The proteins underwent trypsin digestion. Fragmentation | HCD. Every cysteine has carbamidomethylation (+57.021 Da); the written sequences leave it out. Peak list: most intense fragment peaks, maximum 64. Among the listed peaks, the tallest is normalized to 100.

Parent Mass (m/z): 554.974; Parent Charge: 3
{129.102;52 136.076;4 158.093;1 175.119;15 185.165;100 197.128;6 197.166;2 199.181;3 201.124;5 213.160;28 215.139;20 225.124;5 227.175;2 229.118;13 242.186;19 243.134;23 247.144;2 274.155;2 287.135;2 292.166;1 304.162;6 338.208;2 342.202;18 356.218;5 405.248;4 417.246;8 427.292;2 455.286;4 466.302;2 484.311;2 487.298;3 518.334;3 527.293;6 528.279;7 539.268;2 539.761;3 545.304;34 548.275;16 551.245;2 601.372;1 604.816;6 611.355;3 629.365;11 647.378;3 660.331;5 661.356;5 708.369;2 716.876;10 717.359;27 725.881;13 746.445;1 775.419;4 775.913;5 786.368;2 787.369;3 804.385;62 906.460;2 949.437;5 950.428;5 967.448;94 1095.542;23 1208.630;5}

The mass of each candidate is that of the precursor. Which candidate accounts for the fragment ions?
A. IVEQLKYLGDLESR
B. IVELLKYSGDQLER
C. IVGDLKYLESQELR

IVELLKYSGDQLER (B). Count of matched b and y ions: 7 for A, 18 for B and 6 for C.

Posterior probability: 99%
Fragment assignments: y1+ (175.119), y2+ (304.162), y3+ (417.246), y4+ (545.304), y5+ (660.331), y6+ (717.359), y7+ (804.385), y8+ (967.448), y9+ (1095.542), y9++ (548.275), y10+ (1208.630), y10++ (604.816), y11++ (661.356), y12++ (725.881), y13++ (775.419), b2+ (213.160), b3+ (342.202), b4+ (455.286), y1-NH3+ (158.093), y2-NH3+ (287.135), y4-H2O+ (527.293), y4-NH3+ (528.279), y7-H2O+ (786.368), y8-H2O+ (949.437), y8-NH3+ (950.428), y9-H2O++ (539.268), y9-NH3++ (539.761), y12-H2O++ (716.876), a2+ (185.165), a4+ (427.292), internal-LL-CO (199.181), internal-VE-CO (201.124), internal-EL-CO (215.139), internal-EL-H2O (225.124), internal-LL (227.175), internal-VE (229.118), internal-LK (242.186), internal-EL (243.134), internal-KY (292.166), internal-ELL-H2O (338.208), internal-ELL (356.218), internal-LKY (405.248), internal-ELLK (484.311), internal-LLKY (518.334), immonium Y (136.076)